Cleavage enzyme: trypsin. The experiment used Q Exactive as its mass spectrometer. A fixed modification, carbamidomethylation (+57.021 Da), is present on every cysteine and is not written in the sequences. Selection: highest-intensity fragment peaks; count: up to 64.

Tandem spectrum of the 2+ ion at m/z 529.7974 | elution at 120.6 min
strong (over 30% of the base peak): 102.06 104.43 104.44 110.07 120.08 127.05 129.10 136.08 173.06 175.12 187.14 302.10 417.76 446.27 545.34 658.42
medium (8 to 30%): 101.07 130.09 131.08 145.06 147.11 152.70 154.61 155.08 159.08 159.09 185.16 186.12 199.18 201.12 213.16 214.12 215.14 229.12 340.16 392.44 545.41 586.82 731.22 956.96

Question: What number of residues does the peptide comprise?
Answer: Peptide length = 10 residues.

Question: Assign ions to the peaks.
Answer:
175.12	y1+
446.27	y4+
545.34	y5+
658.42	y6+
173.06	b2+
302.10	b3+
145.06	a2+
102.06	Imm-E

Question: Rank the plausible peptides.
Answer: GDEVIVLTGR - confident

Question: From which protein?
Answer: Large ribosomal subunit protein uL24 (rplX, Q7WRB2), residues 7 to 16.

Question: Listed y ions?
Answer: y1, y4, y5 and y6.